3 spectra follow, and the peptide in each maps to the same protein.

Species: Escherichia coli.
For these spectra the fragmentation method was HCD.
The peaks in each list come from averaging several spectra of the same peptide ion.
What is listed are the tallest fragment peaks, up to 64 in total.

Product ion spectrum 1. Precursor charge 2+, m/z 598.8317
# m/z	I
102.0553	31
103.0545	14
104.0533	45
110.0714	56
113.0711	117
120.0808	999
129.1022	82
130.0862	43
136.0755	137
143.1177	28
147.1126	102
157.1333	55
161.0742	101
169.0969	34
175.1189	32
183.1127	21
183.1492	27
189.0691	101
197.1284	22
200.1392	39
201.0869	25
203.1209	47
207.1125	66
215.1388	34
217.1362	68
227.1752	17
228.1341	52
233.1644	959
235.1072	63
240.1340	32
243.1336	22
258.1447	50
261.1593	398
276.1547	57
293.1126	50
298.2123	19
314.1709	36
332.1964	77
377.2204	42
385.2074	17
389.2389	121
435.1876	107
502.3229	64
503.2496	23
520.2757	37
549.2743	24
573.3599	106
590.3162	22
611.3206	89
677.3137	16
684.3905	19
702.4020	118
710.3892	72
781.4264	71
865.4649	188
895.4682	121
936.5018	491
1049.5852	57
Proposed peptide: FLAYEALLEK, probability 0.99
Labelled peaks:
immonium E	102.0553
immonium F	120.0808
y1-H2O	129.1022
y1-NH3	130.0862
immonium Y	136.0755
y1	147.1126
int(EA)	201.0869
int(AY-CO)	207.1125
int(LE-CO)	215.1388
int(LL)	227.1752
a2	233.1644
int(AY)	235.1072
int(LE)	243.1336
y2-H2O	258.1447
b2	261.1593
y2	276.1547
int(YE)	293.1126
int(ALL)	298.2123
int(EAL)	314.1709
b3	332.1964
y3	389.2389
int(AYEA)	435.1876
y4	502.3229
y5	573.3599
p-NH3++	590.3162
y6-H2O	684.3905
y6	702.4020
y7	865.4649
y8	936.5018
y9	1049.5852

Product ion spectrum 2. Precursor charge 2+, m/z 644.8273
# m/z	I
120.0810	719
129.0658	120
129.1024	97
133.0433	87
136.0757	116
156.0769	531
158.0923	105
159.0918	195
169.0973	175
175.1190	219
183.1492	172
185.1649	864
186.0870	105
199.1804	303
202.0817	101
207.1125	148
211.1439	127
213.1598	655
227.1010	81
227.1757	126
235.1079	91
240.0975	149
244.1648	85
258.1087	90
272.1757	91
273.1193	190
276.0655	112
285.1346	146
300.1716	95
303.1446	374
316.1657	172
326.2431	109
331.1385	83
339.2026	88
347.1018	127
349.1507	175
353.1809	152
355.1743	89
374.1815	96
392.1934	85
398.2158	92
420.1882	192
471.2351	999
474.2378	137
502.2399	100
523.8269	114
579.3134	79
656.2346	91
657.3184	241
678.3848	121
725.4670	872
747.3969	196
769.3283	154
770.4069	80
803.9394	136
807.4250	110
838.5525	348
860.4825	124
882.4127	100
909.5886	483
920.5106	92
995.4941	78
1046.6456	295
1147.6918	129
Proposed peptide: FSNAVLWPAFH, probability 0.99
Labelled peaks:
immonium F	120.0810
y1	156.0769
immonium W	159.0918
a2	207.1125
b2	235.1079
int(SNA)	273.1193
y2-H2O	285.1346
y2	303.1446
int(PAF)	316.1657
b3-H2O	331.1385
b3	349.1507
int(WPA)	355.1743
y3	374.1815
a4	392.1934
b4	420.1882
y4	471.2351
int(WPAF)	502.2399
y5	657.3184

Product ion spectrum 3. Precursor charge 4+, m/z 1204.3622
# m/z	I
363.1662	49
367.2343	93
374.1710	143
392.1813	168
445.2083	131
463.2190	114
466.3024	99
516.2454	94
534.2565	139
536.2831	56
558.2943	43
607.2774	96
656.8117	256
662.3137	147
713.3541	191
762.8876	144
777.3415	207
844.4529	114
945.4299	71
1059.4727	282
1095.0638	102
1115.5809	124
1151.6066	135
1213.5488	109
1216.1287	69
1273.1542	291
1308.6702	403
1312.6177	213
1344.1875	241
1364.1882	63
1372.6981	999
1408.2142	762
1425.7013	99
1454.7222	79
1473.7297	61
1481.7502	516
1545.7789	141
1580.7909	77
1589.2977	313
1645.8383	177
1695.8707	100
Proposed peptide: EYVAAQDPANPGVLVLSQFAGAANELTSALIVNPYDRDEVAAALDR, probability 0.99
Labelled peaks:
int(SQF)	363.1662
int(PGVL)	367.2343
b3-H2O	374.1710
b3	392.1813
b4-H2O	445.2083
b4	463.2190
int(PGVLV)	466.3024
b5-H2O	516.2454
b5	534.2565
int(PANPGV)	536.2831
y10++	558.2943
b6	662.3137
b7	777.3415
y8	844.4529
b9	945.4299
b10	1059.4727
y20++	1095.0638
y10	1115.5809
y21++	1151.6066
b12	1213.5488
y22++	1216.1287
y23++	1273.1542
y24++	1308.6702
b13	1312.6177
y25++	1344.1875
y26-NH3++	1364.1882
y26++	1372.6981
y27++	1408.2142
b14	1425.7013
y28++	1481.7502
y29++	1545.7789
y30-NH3++	1580.7909
y30++	1589.2977
y31++	1645.8383

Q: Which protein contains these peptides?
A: Trehalose-6-phosphate synthase (otsA, P31677).

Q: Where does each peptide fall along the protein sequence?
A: FSNAVLWPAFH (80-90), FLAYEALLEK (274-283), EYVAAQDPANPGVLVLSQFAGAANELTSALIVNPYDRDEVAAALDR (370-415).

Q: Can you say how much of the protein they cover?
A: A total of 67 of 474 residues (14%).